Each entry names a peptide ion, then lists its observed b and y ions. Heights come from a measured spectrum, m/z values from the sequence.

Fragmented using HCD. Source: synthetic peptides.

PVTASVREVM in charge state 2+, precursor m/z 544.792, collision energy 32
150.058|4 = y1+
197.128|21 = b2+
298.176|5 = b3+
369.213|2 = b4+
420.732|2 = b8++
470.267|2 = b9++
534.270|3 = y4+
633.339|3 = y5+
720.371|15 = y6+
791.408|19 = y7+
892.456|100 = y8+
991.524|19 = y9+

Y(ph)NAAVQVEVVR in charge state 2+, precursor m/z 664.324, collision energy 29
175.119|17 = y1+
274.187|9 = y2+
358.080|60 = b2+
373.256|8 = y3+
429.117|81 = b3+
500.154|27 = b4+
502.298|27 = y4+
599.223|11 = b5+
601.367|25 = y5+
729.425|100 = y6+
828.494|93 = y7+
899.531|79 = y8+
970.568|53 = y9+

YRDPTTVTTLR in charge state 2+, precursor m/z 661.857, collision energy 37
175.119|50 = y1+
288.203|4 = y2+
320.172|17 = b2+
389.251|3 = y3+
417.211|1 = b7++
435.199|57 = b3+
444.761|4 = y8++
490.298|9 = y4+
580.325|5 = y10++
589.367|9 = y5+
633.299|3 = b5+
690.414|10 = y6+
734.347|8 = b6+
791.462|8 = y7+
833.415|9 = b7+
888.515|100 = y8+
934.463|6 = b8+
1003.542|26 = y9+
1035.510|8 = b9+
1148.595|5 = b10+

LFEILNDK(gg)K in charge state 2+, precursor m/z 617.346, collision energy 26
147.113|10 = y1+
261.160|55 = b2+
389.251|17 = y2+
390.202|60 = b3+
503.286|14 = b4+
560.803|18 = y8++
618.321|42 = y4+
731.405|80 = y5+
844.489|60 = y6+
973.531|100 = y7+

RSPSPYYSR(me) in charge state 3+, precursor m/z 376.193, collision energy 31
189.135|30 = y1+
214.616|1 = b4++
244.140|32 = b2+
276.167|17 = y2+
350.177|6 = y5++
428.225|100 = b4+
439.230|67 = y3+
602.293|44 = y4+
688.341|5 = b6+
699.346|23 = y5+

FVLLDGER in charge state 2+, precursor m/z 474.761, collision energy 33
175.119|11 = y1+
247.144|47 = b2+
351.693|1 = y6++
360.228|7 = b3+
361.183|44 = y3+
476.210|32 = y4+
589.294|40 = y5+
702.378|100 = y6+
801.446|8 = y7+